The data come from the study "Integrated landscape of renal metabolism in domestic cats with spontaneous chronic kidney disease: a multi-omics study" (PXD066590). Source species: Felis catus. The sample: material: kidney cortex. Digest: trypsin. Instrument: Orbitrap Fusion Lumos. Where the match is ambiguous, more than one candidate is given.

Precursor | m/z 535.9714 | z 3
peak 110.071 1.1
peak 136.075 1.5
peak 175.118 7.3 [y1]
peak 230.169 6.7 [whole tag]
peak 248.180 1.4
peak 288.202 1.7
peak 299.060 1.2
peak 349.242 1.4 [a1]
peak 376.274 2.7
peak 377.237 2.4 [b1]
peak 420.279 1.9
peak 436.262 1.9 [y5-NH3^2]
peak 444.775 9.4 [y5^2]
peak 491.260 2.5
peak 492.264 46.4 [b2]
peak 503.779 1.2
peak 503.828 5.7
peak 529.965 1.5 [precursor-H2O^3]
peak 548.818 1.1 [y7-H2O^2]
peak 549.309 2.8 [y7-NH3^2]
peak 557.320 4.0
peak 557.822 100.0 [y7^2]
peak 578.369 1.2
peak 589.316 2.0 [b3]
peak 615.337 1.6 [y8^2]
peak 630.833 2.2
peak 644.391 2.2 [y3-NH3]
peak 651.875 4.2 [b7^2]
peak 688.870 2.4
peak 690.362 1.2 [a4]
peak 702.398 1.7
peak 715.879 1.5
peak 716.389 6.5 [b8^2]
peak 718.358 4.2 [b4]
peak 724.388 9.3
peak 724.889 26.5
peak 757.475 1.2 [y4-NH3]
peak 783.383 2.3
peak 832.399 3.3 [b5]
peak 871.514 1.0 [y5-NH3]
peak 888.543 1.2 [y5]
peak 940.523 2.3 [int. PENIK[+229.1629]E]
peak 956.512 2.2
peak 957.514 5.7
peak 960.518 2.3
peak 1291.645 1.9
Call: [+229.1629]-FDPENIK[+229.1629]ER, 99%
Formula: C66[13C]8H118N16[15N]2O21
Error: -0.3 ppm
Bond coverage: 7 of 8
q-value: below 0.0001
Neutral mass: 1604.892 Da
Residues the ladder does not order: I6-K7